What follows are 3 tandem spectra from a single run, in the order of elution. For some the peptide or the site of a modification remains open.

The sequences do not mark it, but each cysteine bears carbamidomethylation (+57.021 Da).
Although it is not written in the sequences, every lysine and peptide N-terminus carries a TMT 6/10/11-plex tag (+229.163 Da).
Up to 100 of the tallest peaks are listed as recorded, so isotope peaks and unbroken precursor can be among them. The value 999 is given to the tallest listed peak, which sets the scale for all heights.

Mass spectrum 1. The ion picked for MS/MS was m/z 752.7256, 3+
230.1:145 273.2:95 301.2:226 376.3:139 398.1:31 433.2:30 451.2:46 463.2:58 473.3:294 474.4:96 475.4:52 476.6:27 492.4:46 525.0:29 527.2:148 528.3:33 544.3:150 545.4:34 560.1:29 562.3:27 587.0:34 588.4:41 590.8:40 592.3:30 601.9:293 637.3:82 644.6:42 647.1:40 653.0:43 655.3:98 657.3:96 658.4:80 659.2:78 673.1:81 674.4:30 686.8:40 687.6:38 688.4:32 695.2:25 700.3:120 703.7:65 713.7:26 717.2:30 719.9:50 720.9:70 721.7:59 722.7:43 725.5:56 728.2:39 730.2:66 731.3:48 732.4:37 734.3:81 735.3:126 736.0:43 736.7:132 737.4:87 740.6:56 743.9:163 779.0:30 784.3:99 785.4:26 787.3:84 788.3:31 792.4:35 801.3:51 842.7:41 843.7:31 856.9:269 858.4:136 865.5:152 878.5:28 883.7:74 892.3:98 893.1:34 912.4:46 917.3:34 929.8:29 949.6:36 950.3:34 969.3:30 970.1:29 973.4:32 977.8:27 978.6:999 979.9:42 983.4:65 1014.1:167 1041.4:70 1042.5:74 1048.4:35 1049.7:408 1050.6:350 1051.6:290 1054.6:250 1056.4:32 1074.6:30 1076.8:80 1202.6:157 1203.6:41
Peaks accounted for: none
Candidate sequences: no peptide assigned

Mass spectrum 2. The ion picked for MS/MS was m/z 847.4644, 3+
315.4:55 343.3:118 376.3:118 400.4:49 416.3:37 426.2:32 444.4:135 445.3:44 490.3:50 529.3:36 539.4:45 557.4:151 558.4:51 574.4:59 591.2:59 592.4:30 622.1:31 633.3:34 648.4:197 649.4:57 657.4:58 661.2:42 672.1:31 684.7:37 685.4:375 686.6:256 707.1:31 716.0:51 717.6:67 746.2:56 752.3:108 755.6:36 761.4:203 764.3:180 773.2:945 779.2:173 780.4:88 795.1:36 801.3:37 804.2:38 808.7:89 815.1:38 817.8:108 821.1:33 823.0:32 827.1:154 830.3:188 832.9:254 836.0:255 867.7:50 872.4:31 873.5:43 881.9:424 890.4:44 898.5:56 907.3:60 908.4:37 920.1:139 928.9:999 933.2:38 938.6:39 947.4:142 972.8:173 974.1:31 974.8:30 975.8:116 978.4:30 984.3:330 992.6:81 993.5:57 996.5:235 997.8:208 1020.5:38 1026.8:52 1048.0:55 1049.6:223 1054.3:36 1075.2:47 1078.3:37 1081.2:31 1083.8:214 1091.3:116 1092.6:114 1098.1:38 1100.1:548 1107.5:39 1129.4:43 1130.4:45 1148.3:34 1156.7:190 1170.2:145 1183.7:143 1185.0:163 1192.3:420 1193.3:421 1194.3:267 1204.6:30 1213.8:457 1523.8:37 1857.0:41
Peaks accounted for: none
Candidate sequences: unassigned

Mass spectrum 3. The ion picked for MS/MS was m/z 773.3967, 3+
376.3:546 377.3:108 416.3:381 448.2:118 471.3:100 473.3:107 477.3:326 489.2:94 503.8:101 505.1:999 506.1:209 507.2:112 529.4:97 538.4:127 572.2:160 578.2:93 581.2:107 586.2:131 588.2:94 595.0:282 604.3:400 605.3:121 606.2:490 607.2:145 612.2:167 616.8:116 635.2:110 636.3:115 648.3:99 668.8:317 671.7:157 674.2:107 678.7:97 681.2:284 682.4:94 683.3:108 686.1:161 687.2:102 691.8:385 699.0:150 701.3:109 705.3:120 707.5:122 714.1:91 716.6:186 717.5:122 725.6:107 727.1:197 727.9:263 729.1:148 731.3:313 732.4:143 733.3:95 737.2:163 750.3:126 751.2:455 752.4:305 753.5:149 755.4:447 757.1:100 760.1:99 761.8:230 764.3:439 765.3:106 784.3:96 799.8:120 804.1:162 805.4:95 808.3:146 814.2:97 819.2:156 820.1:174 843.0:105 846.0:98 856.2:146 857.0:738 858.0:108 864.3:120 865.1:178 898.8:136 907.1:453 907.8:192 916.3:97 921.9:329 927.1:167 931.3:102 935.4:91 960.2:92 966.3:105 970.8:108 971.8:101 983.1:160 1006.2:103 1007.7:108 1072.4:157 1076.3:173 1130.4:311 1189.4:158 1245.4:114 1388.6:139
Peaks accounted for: y3 448.2, y4 505.1, y5 606.2, y6 705.3, y7 819.2, b2 416.3, b3 473.3, b4 586.2, b8 1076.3, b10 2+ 668.8, b11 2+ 750.3, b13 2+ 857.0, b14 2+ 907.1, b17 2+ 1072.4, y4 13C 506.1, y5 13C 607.2
Candidate sequences:
1. AN[+0.9840]GLLDFDIFYNVTGCLR, 95%
Elemental formula: C102[13C]4H161N24[15N]O31S

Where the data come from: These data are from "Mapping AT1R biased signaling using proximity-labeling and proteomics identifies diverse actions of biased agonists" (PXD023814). The sample was obtained from Homo sapiens. Sample conditions: material: cells (streptavidin-enriched proximity-labeled proteins); genotype: doxycycline-inducible AT1R-APEX overexpression; extract: biotin-streptavidin enrichment; method: TMT multiplexed labeling, Orbitrap. Digestion was done with trypsin. Peptide fragmentation: CID. Low-resolution MS/MS; allow 0.5 m/z on fragment masses.